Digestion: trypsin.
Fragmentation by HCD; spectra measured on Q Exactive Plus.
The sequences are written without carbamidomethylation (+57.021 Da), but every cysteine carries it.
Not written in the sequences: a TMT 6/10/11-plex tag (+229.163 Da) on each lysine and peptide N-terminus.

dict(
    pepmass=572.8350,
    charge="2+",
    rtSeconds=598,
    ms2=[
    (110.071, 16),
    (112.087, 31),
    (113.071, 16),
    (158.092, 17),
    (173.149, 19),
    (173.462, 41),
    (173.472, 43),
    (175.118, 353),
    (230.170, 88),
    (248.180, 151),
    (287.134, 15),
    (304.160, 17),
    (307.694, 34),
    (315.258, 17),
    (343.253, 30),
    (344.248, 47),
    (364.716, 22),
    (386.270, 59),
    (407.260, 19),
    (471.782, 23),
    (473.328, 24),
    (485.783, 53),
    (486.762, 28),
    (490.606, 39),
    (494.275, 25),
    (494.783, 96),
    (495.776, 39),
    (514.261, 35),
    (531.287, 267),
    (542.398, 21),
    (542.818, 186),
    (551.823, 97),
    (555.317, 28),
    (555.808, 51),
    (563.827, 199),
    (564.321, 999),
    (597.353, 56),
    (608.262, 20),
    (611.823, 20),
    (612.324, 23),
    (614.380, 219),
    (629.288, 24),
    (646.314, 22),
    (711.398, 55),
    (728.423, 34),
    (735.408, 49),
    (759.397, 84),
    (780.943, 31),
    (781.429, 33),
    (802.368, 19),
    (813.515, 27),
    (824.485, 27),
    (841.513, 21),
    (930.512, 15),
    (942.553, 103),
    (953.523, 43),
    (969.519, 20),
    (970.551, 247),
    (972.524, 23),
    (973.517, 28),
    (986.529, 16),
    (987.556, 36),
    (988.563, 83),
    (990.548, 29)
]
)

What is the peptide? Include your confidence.
RLDNIER (0.99)

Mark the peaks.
{"112.09": "imm R-NH3", "158.09": "y1-NH3", "175.12": "y1", "230.17": "cleaved tag", "287.13": "y2-NH3", "304.16": "y2", "364.72": "b4^2+", "386.27": "b1", "485.78": "b6^2+", "514.26": "y4-NH3", "531.29": "y4", "563.83": "p-H2O^2+", "564.32": "p-NH3^2+", "597.35": "b3-NH3", "614.38": "b3", "629.29": "y5-NH3", "646.31": "y5", "711.40": "b4-NH3", "728.42": "b4", "759.40": "y6", "813.52": "a5", "824.49": "b5-NH3", "841.51": "b5", "942.55": "a6", "953.52": "b6-NH3", "970.55": "b6"}

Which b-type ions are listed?
b1, b3, b4, b5 and b6.